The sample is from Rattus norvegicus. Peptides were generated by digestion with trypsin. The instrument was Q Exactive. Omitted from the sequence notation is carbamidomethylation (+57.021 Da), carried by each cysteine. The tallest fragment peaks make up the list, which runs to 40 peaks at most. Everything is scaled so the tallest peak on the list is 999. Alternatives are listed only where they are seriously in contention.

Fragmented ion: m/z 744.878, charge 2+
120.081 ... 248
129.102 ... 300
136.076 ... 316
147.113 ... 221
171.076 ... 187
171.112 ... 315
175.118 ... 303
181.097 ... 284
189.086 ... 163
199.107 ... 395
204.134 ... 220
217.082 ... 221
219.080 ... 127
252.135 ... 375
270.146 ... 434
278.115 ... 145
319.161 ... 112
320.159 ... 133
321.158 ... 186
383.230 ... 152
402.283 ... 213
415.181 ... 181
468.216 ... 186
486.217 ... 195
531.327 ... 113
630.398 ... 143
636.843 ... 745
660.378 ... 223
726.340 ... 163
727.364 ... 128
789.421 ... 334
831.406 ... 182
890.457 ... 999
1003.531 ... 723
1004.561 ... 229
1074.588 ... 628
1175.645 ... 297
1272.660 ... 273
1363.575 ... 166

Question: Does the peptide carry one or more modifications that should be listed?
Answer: None.

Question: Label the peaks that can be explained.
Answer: [(147.113, "y1 +K"), (402.283, "y3 +VR"), (531.327, "y4 +E"), (660.378, "y5 +E"), (789.421, "y6 +E"), (890.457, "y7 +T"), (1003.531, "y8 +L"), (1074.588, "y9 +A"), (1175.645, "y10 +T"), (1272.660, "y11 +P"), (636.843, "y11²⁺"), (217.082, "b2 +TD"), (415.181, "b4 +PT"), (486.217, "b5 +A"), (129.102, "y1-H2O"), (468.216, "b5-H2O"), (189.086, "a2"), (171.112, "int(PT-CO)"), (181.097, "int(PT-H2O)"), (199.107, "int(PT)"), (252.135, "int(PTA-H2O)"), (270.146, "int(PTA)"), (383.230, "int(PTAL)")]

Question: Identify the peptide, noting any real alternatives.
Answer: TDPTALTEEEVRK
Conf.: 99%

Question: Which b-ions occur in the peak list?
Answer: b2, b4 and b5.

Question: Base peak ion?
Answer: The ion y7 accounts for m/z 890.457: the last 7 residues (TEEEVRK), charge 1+.

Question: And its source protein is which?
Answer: Monofunctional C1-tetrahydrofolate synthase, mitochondrial (Mthfd1l, B2GUZ3), residues 547 to 559.